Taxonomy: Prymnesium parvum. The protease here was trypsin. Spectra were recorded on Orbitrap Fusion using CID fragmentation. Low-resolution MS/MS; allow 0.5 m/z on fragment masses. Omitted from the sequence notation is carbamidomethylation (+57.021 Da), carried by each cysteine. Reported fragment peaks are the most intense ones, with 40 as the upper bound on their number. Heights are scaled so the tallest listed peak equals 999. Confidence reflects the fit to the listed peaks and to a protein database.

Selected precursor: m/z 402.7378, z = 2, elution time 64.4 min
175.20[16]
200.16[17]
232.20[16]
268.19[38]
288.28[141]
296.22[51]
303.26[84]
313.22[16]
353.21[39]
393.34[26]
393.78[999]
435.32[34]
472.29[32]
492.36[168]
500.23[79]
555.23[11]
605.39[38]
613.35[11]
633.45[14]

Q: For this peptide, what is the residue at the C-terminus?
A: Arginine, symbol R.

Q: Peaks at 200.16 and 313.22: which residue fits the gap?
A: The residue mass of leucine or isoleucine (L/I) is 113.08, which matches the gap of 113.06.

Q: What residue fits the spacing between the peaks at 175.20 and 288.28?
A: Between the peaks lies a gap of 113.08, matching leucine or isoleucine (L/I), for which the residue mass is 113.08.

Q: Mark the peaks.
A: y1 175.20 | b2 200.16 | y2 288.28 | b3-NH3 296.22 | y5++ 303.26 | b3 313.22 | b4-NH3 353.21 | parent-H2O++ 393.78 | y3 435.32 | y4 492.36 | b5-NH3 500.23 | y5 605.39 | b6-NH3 613.35

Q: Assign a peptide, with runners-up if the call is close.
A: QAIGFLR
Assignment confidence: 0.99

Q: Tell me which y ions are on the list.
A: y1, y2, y3, y4 and y5.

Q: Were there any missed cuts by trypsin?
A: Missed sites: 0.

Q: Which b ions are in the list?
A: b2 and b3.

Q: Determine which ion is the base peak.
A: m/z 393.78 represents parent-H2O++, namely the whole peptide after loss of water.